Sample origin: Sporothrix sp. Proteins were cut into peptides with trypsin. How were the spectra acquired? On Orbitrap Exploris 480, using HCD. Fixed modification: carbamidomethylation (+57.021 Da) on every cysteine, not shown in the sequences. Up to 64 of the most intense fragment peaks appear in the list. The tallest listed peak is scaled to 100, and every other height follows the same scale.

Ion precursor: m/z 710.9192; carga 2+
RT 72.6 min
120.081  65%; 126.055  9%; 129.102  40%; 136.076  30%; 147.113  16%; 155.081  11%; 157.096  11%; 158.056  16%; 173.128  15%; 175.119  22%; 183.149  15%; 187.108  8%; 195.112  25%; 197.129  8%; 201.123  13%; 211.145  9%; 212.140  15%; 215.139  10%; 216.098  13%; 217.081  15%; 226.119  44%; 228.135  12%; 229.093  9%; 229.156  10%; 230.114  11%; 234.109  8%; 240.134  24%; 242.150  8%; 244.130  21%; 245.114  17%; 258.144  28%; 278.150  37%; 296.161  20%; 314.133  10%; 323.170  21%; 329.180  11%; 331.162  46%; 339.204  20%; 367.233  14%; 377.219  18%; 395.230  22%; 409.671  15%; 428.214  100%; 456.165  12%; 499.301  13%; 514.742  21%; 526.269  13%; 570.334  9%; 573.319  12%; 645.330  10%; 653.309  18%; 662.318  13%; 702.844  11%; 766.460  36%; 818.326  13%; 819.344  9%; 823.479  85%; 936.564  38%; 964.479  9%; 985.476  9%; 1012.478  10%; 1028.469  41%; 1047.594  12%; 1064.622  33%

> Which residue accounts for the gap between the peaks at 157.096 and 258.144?
Taking the difference yields 101.048, in agreement with threonine (T), residue mass 101.048.

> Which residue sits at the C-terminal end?
Arginine [R].

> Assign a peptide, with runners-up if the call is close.
  GVTVQLGPVAGPLGR [99%]

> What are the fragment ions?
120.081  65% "unassigned"; 126.055  9% "unassigned"; 129.102  40% "a2"; 136.076  30% "unassigned"; 147.113  16% "unassigned"; 155.081  11% "unassigned"; 157.096  11% "b2"; 158.056  16% "unassigned"; 173.128  15% "unassigned"; 175.119  22% "y1"; 183.149  15% "unassigned"; 187.108  8% "unassigned"; 195.112  25% "unassigned"; 197.129  8% "unassigned"; 201.123  13% "unassigned"; 211.145  9% "unassigned"; 212.140  15% "unassigned"; 215.139  10% "unassigned"; 216.098  13% "unassigned"; 217.081  15% "unassigned"; 226.119  44% "internal AGP"; 228.135  12% "internal VAG"; 229.093  9% "unassigned"; 229.156  10% "unassigned"; 230.114  11% "unassigned"; 234.109  8% "unassigned"; 240.134  24% "b3-18"; 242.150  8% "unassigned"; 244.130  21% "unassigned"; 245.114  17% "unassigned"; 258.144  28% "b3"; 278.150  37% "unassigned"; 296.161  20% "unassigned"; 314.133  10% "unassigned"; 323.170  21% "unassigned"; 329.180  11% "internal TVQ"; 331.162  46% "unassigned"; 339.204  20% "b4-18"; 367.233  14% "internal LGPV"; 377.219  18% "unassigned"; 395.230  22% "unassigned"; 409.671  15% "unassigned"; 428.214  100% "unassigned"; 456.165  12% "unassigned"; 499.301  13% "y5"; 514.742  21% "unassigned"; 526.269  13% "unassigned"; 570.334  9% "y6"; 573.319  12% "unassigned"; 645.330  10% "unassigned"; 653.309  18% "unassigned"; 662.318  13% "unassigned"; 702.844  11% "unassigned"; 766.460  36% "y8"; 818.326  13% "unassigned"; 819.344  9% "unassigned"; 823.479  85% "y9"; 936.564  38% "y10"; 964.479  9% "unassigned"; 985.476  9% "unassigned"; 1012.478  10% "unassigned"; 1028.469  41% "unassigned"; 1047.594  12% "y11-17"; 1064.622  33% "y11"

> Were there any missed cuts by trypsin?
None present.